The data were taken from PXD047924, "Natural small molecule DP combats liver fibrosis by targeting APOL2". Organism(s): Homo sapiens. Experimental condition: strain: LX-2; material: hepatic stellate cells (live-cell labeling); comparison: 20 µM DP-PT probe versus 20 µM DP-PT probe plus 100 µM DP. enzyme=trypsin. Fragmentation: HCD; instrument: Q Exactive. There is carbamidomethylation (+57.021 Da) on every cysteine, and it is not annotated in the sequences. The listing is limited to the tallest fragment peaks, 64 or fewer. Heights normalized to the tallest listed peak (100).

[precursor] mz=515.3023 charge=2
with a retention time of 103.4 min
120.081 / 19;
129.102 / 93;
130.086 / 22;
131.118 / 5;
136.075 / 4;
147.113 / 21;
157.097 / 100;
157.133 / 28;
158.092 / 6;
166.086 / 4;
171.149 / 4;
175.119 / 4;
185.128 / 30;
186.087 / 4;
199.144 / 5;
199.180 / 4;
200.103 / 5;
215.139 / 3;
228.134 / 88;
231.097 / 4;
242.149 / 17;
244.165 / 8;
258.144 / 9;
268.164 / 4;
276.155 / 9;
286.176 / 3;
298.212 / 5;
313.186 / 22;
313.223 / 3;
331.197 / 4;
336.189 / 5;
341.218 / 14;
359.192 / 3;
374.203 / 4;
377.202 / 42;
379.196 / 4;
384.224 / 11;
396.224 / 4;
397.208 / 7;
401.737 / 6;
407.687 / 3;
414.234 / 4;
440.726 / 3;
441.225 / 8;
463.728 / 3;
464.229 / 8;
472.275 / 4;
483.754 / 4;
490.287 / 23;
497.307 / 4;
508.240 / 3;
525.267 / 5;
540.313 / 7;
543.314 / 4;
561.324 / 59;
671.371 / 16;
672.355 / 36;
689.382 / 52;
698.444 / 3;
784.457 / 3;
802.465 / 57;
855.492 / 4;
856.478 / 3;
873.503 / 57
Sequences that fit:
1) [+43.0058]-LALQALTEK (0.90)
Mods: carbamylation on the N-terminus
Calculated mass: 1028.5866 Da
Bonds covered: 8 of 8
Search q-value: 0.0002
Source protein: Cytoskeleton-associated protein 4 (CKAP4, Q07065)
Species: Homo sapiens
Observed mass: 1028.590 Da
Fragment assignments: 129.102 a1 | 130.086 y1-NH3 | 147.113 y1 | 157.097 b1 | 157.133 AL-CO internal | 185.128 AL internal | 200.103 QA internal | 215.139 LT internal | 228.134 b2 | 231.097 TE internal | 242.149 LQ internal | 258.144 y2-H2O | 268.164 ALT-H2O internal | 276.155 y2 | 286.176 ALT internal | 313.186 ALQ internal | 313.223 a3 | 336.189 y6-H2O++ | 341.218 b3 | 359.192 y3-H2O | 377.202 y3 | 384.224 ALQA internal | 401.737 y7++ | 414.234 QALT internal | 472.275 y4-H2O | 490.287 y4 | 540.313 b5 | 543.314 y5-H2O | 561.324 y5 | 671.371 y6-H2O | 672.355 y6-NH3 | 689.382 y6 | 784.457 y7-H2O | 802.465 y7 | 855.492 y8-H2O | 856.478 y8-NH3 | 873.503 y8